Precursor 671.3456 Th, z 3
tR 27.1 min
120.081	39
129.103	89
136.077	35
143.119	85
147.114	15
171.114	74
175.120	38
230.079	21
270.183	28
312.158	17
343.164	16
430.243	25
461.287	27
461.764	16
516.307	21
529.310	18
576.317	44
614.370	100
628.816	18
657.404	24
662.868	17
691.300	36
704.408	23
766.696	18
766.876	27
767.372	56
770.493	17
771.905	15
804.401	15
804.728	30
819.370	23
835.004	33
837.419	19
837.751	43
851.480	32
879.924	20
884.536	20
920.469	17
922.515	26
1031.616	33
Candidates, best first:
#1 LIFKDAYLASAQGENSER | 60%
#2 something else | 40%
Observed mass: 2011.015 Da
Explained peaks: 120.08 imm(F); 136.08 imm(Y); 175.12 y1; 691.30 y6; 819.37 y7; 851.48 b7

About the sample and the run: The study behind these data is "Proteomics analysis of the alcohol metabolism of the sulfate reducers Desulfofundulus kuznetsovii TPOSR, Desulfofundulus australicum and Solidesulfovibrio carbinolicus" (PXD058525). The proteins were cleaved with trypsin. Which instrument and fragmentation? Orbitrap Exploris 480 and HCD.